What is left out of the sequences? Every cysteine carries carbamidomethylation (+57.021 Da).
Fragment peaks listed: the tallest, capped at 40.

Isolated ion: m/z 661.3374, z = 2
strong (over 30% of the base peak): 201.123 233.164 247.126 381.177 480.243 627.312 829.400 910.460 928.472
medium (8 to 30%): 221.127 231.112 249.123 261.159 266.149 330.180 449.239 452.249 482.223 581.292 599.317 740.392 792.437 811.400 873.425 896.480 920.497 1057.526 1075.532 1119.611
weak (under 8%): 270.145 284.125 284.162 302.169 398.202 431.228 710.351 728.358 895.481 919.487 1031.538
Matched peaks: 247.126 is y_2, 873.425 is y_8, 249.123 is b_2, 449.239 is b_4, 829.400 is b_8, 928.472 is b_9, 1075.532 is b_10, 231.112 is b_2-H2O, 330.180 is b_3-H2O, 431.228 is b_4-H2O, 910.460 is b_9-H2O, 1057.526 is b_10-H2O, 221.127 is a_2, 201.123 is int. TV, 233.164 is int. FI-CO, 261.159 is int. FI, 266.149 is int. PPA, 302.169 is int. TVT, 480.243 is int. PPADV
First choice: FTVTPPADVFID 90%
Molecular formula: C63H92N12O19; Calculated monoisotopic mass: 1320.6602 Da; Precursor mass error: +0.1 ppm; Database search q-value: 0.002; Source protein: Photosystem II extrinsic protein U (psbU, P74765); Neutral mass: 1320.660 Da; Specificity: one end was not made by the enzyme; Order not fixed by the main ion series: F1-T2, V3-T4, P5-D8, I11-D12

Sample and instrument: Organisms in this study: Synechococcus sp. and Picosynechococcus sp. PCC 7002. Sample details: strain: PCC 7002; material: cells; medium: A+ medium, 37 °C, continuous light; treatment: biotin-phenol 2.5 mM 30 min then H2O2 10 mM 1 min (APEX2 labelling); extract: streptavidin enrichment of biotinylated proteins, on-bead trypsin digest. Protease used: trypsin. What were the spectra measured on? Q Exactive HF-X. Fragment peaks have been charge-reduced to 1+ wherever their charge could be determined.